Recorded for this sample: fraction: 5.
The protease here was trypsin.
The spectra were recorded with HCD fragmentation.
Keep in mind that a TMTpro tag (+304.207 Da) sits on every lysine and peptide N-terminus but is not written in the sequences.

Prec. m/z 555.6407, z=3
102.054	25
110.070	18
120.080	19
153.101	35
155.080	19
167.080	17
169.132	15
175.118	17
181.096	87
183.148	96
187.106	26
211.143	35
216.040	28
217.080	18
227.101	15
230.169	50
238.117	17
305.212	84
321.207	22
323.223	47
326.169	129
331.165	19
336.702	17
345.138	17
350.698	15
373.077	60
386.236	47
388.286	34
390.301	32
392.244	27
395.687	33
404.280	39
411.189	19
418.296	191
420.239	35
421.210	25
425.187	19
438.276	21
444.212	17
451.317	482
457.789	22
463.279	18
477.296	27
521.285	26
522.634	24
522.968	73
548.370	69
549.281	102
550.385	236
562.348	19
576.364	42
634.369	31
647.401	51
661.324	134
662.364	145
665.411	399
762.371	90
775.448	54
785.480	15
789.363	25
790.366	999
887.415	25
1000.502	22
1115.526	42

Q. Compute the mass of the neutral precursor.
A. 1663.900 Da. Working: subtract the proton mass 1.00728 from the m/z, then multiply by 3.

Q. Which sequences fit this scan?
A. IY[+79.9663]EPLDVK
Posterior probability: 99%

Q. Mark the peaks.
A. y(1) 451.317 | y(2) 550.385 | y(3) 665.411 | y(5)^2 438.276 | b(1) 418.296 | b(2) 661.324 | b(3) 790.366 | b(4) 887.415 | b(5) 1000.502 | b(6) 1115.526 | y(3)-H2O 647.401 | a(1) 390.301 | a(3) 762.371 | int PL-CO 183.148 | int PL 211.143 | int EP 227.101 | int PLD 326.169 | int Y[+79.9663]E 373.077 | Imm-E 102.054 | Imm-Y(ph) 216.040 | tag ion 305.212

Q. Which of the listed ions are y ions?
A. y1, y2, y3 and y5.